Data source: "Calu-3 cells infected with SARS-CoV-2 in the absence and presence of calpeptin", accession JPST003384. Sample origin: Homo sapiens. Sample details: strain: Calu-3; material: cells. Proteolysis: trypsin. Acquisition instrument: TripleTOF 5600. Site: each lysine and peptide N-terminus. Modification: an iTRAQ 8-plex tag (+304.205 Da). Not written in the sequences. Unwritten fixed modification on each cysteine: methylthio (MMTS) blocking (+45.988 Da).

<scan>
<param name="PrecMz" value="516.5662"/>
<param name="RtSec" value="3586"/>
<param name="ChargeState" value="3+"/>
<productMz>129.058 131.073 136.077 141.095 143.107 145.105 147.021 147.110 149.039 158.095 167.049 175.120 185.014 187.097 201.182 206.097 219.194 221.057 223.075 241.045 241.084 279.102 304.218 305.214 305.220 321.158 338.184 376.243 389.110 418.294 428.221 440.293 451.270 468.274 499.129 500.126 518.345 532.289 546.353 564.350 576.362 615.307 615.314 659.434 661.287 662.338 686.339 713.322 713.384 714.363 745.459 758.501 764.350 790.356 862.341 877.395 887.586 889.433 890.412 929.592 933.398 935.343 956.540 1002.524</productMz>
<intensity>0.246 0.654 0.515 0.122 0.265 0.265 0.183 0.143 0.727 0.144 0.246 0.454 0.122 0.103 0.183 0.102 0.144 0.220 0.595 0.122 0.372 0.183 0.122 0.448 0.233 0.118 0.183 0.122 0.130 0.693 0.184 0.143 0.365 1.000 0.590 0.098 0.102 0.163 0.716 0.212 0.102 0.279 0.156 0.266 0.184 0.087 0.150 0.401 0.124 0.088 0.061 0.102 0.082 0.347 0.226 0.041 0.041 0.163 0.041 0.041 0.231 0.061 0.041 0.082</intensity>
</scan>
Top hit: YM[Oxidation]ACCLLYR
Probability correct: 0.99
Modified residues: oxidation on M2 | Bonds covered: 7 of 8 | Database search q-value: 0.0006 | Order not fixed by the main ion series: none
Marked peaks: 468.274 = b1, 136.077 = imm(Y), 175.120 = y1, 305.214 = intact tag, 451.270 = y3, 933.398 = y7, 862.341 = y6, 564.350 = y4, 338.184 = y2, 615.314 = b2, 686.339 = b3, 158.095 = y1-NH3, 321.158 = y2-NH3